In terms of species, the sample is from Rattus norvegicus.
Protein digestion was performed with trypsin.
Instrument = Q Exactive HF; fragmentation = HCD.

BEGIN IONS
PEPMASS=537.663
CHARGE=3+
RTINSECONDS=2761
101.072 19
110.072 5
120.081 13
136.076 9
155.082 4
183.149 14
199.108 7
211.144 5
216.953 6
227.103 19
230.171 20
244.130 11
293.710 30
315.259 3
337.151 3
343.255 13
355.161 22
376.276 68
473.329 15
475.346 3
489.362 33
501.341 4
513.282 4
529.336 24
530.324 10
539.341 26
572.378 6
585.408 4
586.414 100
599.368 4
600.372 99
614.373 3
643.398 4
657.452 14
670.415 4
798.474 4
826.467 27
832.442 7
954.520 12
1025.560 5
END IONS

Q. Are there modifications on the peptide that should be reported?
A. The answer is yes: a TMT 6/10/11-plex tag on the N-terminus and a TMT 6/10/11-plex tag on K10.

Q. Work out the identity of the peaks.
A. {"y1 +K(+229.16)": 376.276, "y2 +L": 489.362, "y3 +P": 586.414, "y3^2": 293.710, "y4 +A": 657.452, "b1 +(+229.16)-L": 343.255, "b2 +W": 529.336, "b3 +A": 600.372, "b5 +PE": 826.467, "b6 +Q": 954.520, "b7 +A": 1025.560, "a1": 315.259, "a2": 501.341, "a3": 572.378, "a5": 798.474, "int. PL-28": 183.149, "int. PE-28": 199.108, "int. PL": 211.144, "int. PE": 227.103, "int. PEQ-18": 337.151, "int. PEQ": 355.161, "imm(Q)": 101.072, "whole tag": 230.171}

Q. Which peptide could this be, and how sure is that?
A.
1. (+229.16)-LWAPEQAPLK(+229.16) | 99%

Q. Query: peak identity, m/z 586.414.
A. The peak at m/z 586.414 is y3: the last 3 residues (PLK), charge 1+.

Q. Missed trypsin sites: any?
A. Missed sites: 0.